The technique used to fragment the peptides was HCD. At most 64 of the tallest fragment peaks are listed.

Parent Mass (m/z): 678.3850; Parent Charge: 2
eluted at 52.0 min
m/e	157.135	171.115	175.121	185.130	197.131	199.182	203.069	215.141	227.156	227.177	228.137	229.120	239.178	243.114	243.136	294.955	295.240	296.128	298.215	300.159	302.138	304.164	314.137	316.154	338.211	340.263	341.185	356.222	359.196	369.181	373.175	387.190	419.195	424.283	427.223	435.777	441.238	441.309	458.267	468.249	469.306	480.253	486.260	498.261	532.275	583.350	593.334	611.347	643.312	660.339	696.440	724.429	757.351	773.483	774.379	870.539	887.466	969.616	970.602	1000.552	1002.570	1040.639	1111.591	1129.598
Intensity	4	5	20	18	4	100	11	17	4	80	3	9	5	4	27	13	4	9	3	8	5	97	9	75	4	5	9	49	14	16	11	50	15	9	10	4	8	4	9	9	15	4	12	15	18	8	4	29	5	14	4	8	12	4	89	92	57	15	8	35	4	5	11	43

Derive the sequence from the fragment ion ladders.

The precursor has m/z 678.3850 and charge 2+, which gives a neutral mass of 1354.755 Da.

For the y series, read from the C-terminus and start from water plus a proton (19.018):
y1 175.121: +156.103 = R
y2 304.164: +129.043 = E
y3 419.195: +115.031 = D
y4 532.275: +113.080 = L/I
y5 660.339: +128.064 = Q
y6 774.379: +114.040 = N
y7 887.466: +113.087 = L/I
y8 1000.552: +113.086 = L/I
y9 1129.598: +129.046 = E
MH+ minus the last y ion: 226.16 = perhaps L/I + L/I

Reading the b ions from the N-terminus, with a proton (1.007) as the start:
b2 227.177: +226.170 = perhaps L/I + L/I
b3 356.222: +129.045 = E
b4 469.306: +113.084 = L/I
b6 696.440: +227.134 = perhaps A + R, or L/I + N, or Q + V (order unknown)

What the steps support is [226.170]ELLNQLDER; they leave the rest open. L stands for leucine or isoleucine, which have the same mass.

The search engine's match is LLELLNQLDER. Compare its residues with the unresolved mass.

226.170: LL, 226.168 by calculation
Calculated mass 1354.746 Da; observed 1354.755 Da.

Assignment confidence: almost certain
What each peak is: a2 at 199.182, y2 at 304.164, y6 at 774.379, b2 at 227.177, y7 at 887.466, b3 at 356.222, y9 at 1129.598, y8 at 1000.552, internal-LE at 243.136, y1 at 175.121, y4 at 532.275, internal-LE-28 at 215.141, b4 at 469.306, y3 at 419.195, y5 at 660.339, y6-17 at 757.351, y9-18 at 1111.591, internal-LD at 229.120, y5-17 at 643.312, a4 at 441.309, b6 at 696.440, b3-18 at 338.211, internal-LN at 228.137